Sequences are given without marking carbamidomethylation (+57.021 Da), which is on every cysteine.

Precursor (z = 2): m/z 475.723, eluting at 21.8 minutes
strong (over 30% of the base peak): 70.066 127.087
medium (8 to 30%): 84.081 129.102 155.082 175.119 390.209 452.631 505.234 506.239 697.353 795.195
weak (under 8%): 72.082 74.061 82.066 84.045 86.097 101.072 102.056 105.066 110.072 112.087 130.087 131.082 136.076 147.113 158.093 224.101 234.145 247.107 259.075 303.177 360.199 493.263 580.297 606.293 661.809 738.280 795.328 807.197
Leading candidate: (-17.03)-QSATSATSSK
Match confidence: 90%
Modified residues: cyclisation to pyroglutamate on the N-terminus
Elemental formula: C37H63N11O18
Calculated mass: 949.4353 Da
Share of listed intensity explained: 15%
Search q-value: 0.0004
Order taken from the database: Q1-T4, A6-S8
Peak annotations: 74.061: Imm-T, 84.045: a1, 84.081: Imm-K-NH3, 101.072: Imm-Q, 129.102: y1-H2O, 130.087: y1-NH3, 147.113: y1, 234.145: y2, 493.263: y5, 580.297: y6

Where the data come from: Sample origin: Mus musculus. Proteins were subjected to digestion with trypsin. Instrument and fragmentation method: Q Exactive Plus, HCD.